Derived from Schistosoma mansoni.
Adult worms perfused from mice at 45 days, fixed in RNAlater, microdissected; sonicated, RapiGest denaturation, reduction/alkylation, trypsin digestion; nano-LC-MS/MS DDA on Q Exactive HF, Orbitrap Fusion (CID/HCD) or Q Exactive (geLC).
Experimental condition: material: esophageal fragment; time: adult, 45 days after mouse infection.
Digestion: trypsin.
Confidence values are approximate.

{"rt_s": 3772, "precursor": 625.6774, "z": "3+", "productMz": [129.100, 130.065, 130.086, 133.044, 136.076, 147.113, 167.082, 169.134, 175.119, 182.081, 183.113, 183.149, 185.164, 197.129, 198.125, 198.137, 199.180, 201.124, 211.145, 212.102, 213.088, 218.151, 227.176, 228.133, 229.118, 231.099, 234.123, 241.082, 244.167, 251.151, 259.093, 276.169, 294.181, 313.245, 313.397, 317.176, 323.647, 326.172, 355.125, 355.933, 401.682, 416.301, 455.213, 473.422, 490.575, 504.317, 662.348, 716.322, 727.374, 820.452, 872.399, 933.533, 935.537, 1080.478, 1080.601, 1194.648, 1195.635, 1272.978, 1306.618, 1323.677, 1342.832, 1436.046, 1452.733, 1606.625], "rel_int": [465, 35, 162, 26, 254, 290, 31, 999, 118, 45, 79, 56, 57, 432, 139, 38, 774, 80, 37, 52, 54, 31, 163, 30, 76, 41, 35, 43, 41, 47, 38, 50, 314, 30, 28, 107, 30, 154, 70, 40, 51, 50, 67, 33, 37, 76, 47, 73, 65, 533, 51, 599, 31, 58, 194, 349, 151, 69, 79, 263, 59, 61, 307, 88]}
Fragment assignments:
129.100: y1-H2O
130.086: y1-NH3
133.044: imm C(cam)
147.113: y1
169.134: internal-PV-CO
183.149: internal-IP-CO
197.129: internal-PV
199.180: a2
201.124: internal-VE-CO
211.145: internal-IP
227.176: b2
229.118: internal-VE
231.099: internal-EE-CO
241.082: internal-EE-H2O
259.093: internal-EE
276.169: y2-H2O
294.181: y2
326.172: internal-PVE
455.213: internal-PVEE
504.317: y4
662.348: y10 2+
716.322: internal-PVEENF
820.452: y6
933.533: y7
1080.601: y8
1194.648: y9
1323.677: y10
1452.733: y11
Possible identities:
1) LIPVEENFLC[+57.0215]RPIFK (almost certain)
Mods: carbamidomethylation on C10
Theoretical neutral mass: 1874.0124 Da
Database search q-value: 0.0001
Protein match: Putative calbindin-32 (G4VK91)
Organism: Schistosoma mansoni
Neutral mass: 1874.010 Da
Stretches of unproven order: P3-V4, C10-R11, P12-I13